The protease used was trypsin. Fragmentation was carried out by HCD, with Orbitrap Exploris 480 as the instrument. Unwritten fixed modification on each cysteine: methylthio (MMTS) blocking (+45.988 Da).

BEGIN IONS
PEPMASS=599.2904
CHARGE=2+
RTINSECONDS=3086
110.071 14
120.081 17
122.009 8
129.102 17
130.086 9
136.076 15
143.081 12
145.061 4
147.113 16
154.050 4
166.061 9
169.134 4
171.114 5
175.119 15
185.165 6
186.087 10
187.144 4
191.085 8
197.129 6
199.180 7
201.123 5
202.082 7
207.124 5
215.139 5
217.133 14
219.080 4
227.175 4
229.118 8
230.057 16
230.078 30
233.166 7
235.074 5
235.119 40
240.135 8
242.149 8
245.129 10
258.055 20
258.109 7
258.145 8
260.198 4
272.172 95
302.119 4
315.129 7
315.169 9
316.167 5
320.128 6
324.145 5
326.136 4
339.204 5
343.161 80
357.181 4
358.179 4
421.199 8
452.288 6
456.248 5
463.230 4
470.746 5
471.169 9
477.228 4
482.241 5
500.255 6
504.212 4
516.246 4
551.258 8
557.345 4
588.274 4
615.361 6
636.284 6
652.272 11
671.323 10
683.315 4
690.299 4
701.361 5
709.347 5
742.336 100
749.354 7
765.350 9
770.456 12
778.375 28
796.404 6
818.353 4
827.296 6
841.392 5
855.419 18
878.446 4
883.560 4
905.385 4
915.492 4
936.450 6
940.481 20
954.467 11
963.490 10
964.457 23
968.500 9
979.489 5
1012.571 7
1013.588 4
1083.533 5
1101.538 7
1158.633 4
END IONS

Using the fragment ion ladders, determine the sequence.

The precursor ion at m/z 599.2904 carries charge 2+, so its neutral mass is 1196.566 Da.

Series: y; read from: C-terminus; start: water plus a proton (19.018):
y1 175.119: +156.101 = R
y2 272.172: +97.053 = P
y4 516.246: +244.074 = a gap that could be D + E, or M(+15.99) + P
y6 742.336: +226.090 = a gap that could be E + P
y7 855.419: +113.083 = L/I
y8 968.500: +113.081 = L/I
y9 1083.533: +115.033 = D
End of the y ladder to MH+: 114.04 = N

b series | from N-terminus | start H+ (1.007):
b2 230.078: +229.071 = a gap that could be D + N
b3 343.161: +113.083 = L/I
b4 456.248: +113.087 = L/I

These steps get as far as NDLL<gap 226.090><gap 244.074>PR, leaving the gaps open. L = Leu or Ile.

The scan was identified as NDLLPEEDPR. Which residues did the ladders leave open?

Gap 226.090 -> PE (226.095)
Gap 244.074 -> ED (244.070)
The whole peptide comes to 1196.567 Da, against 1196.566 measured.

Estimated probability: 0.99
Interpreted peaks: 175.119 y1; 272.172 y2; 516.246 y4; 742.336 y6; 855.419 y7; 968.500 y8; 1083.533 y9; 230.078 b2; 343.161 b3; 456.248 b4; 326.136 b3-17; 202.082 a2; 315.169 a3; 471.169 int. PEED